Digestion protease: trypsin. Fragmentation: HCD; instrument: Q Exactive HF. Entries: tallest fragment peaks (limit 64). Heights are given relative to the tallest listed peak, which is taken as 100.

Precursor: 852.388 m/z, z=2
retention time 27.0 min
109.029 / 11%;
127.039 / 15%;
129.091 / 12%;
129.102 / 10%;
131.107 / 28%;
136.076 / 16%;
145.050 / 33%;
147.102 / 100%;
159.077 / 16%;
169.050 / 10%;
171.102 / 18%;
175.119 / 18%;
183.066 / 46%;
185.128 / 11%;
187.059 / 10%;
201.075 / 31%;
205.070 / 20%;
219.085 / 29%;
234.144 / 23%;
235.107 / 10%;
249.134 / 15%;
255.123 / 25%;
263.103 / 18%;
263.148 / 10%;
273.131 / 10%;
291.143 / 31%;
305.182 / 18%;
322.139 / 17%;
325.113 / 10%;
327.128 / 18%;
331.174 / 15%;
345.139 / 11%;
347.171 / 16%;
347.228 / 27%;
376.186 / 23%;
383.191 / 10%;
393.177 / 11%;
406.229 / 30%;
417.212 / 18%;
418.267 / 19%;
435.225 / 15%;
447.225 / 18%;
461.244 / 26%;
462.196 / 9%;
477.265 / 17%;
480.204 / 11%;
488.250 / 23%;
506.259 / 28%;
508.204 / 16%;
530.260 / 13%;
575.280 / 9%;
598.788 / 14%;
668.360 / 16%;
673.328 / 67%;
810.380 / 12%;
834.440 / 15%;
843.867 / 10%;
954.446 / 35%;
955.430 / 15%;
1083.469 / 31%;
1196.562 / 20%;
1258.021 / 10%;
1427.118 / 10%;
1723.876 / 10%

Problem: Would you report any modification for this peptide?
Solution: No, none.

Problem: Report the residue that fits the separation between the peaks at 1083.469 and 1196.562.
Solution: Observed 113.093, residue mass 113.084, matched to leucine or isoleucine (L/I).

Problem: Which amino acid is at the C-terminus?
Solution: It is arginine (R).

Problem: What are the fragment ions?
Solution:
136.076: imm Y
159.077: a(2)
175.119: y(1)
322.139: int. TGY
327.128: b(4)-H2O
345.139: b(4)
393.177: int. ATGY
435.225: int. TGYL
461.244: y(4)
508.204: b(5)
598.788: y(11)++
673.328: y(6)
810.380: y(7)
843.867: p-NH3++
954.446: y(9)
1083.469: y(10)
1196.562: y(11)

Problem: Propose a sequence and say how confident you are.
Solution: DATGYLEGSHPDNTAR - 99%

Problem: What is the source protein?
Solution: Uncharacterized protein (CHLRE_01g025400v5, A0A2K3E6E5), residues 2606 to 2621.

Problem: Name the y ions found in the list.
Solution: y1, y4, y6, y7, y9, y10 and y11.

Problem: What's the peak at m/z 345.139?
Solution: Peak m/z 345.139 -> b(4): the first 4 residues (DATG), charge 1+.